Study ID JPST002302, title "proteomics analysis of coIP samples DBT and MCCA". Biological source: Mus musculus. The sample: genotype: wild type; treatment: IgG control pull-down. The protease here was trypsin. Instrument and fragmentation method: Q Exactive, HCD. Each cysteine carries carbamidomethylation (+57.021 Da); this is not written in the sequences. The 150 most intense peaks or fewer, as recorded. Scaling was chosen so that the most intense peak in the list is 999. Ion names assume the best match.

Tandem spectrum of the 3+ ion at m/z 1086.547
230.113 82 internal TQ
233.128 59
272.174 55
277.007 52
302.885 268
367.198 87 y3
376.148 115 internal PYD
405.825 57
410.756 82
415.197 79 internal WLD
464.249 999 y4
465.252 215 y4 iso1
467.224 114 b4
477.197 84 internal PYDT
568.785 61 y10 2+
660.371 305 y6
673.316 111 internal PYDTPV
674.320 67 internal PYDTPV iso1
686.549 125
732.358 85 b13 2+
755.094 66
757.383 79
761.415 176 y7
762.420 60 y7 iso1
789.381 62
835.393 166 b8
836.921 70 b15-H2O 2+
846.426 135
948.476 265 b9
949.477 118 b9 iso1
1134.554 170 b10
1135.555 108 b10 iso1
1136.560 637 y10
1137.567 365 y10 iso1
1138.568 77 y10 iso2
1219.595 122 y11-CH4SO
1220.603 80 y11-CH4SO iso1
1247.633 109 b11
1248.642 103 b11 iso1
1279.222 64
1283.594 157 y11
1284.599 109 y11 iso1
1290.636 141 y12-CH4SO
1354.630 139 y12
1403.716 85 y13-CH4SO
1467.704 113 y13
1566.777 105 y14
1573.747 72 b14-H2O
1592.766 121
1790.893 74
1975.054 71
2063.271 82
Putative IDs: {"VEHTPDGVLWLDTQVVLAM(ox)PYDTPVPGYK picked at isotope +1": "about even", "VEHTPDGVLWLDTQ(deam)VVLAM(ox)PYDTPVPGYK": "about even"}
From protein: Glycogen phosphorylase, brain form (Pygb, Q8CI94)
Observed mass: 3256.619 Da (M+1 peak)